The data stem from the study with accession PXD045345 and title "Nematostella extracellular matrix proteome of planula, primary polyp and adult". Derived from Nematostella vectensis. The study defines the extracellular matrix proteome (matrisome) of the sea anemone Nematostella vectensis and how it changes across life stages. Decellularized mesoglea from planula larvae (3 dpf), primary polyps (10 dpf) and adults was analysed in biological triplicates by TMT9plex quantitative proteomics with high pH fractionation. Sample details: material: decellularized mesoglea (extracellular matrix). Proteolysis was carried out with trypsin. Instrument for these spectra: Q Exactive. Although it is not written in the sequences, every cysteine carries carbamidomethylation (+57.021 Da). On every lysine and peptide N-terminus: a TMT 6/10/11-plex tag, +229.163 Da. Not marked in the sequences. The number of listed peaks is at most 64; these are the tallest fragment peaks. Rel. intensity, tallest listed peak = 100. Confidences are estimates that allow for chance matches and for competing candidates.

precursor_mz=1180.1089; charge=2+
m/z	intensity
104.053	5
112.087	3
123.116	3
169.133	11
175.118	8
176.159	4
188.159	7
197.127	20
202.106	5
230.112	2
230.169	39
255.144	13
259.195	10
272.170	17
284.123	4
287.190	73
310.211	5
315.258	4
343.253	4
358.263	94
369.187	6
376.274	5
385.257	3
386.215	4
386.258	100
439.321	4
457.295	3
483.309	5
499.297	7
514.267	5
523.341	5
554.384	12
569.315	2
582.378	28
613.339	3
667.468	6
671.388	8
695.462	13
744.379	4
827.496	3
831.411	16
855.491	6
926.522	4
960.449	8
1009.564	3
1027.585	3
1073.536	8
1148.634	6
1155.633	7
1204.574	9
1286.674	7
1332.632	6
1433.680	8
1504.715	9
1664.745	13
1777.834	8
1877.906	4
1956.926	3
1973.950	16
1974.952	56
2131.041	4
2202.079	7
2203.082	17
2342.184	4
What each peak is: y1+ +R = 175.12, y2+ +P = 272.17, y3+ +N = 386.22, y4+ +Q = 514.27, y5+ +V = 613.34, y6+ +M = 744.38, y7+ +S = 831.41, y8+ +E = 960.45, y9+ +L = 1073.54, y10+ +M = 1204.57, y11+ +Q = 1332.63, y12+ +T = 1433.68, y13+ +A = 1504.72, y14+ +C = 1664.75, y15+ +I = 1777.83, y17+ +PV = 1973.95, b1+ +G = 287.19, b2+ +V = 386.26, b3+ +P = 483.31, b4+ +V = 582.38, b5+ +I = 695.46, b6+ +C = 855.49, b7+ +A = 926.52, b9+ +TQ = 1155.63, b10+ +M = 1286.67, y2-NH3+ = 255.14, y3-NH3+ = 369.19, y17-NH3+ = 1956.93, b8-H2O+ = 1009.56, a1+ = 259.20, a2+ = 358.26, a4+ = 554.38, a5+ = 667.47, a6+ = 827.50, internal-VP-CO = 169.13, internal-VP = 197.13, internal-TQ = 230.11, internal-PVI = 310.21, imm(M) = 104.05, imm(R-NH3) = 112.09, intact tag = 230.17
Interpretation: GVPVICATQMLESMVQNPR
Certainty: near certain, 99%
PTMs: only the fixed ones
Monoisotopic mass: 2358.2061 Da
Mass error: -1.2 ppm
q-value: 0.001
Protein: Pyruvate kinase (NEMVEDRAFT_v1g157664, A7RER9)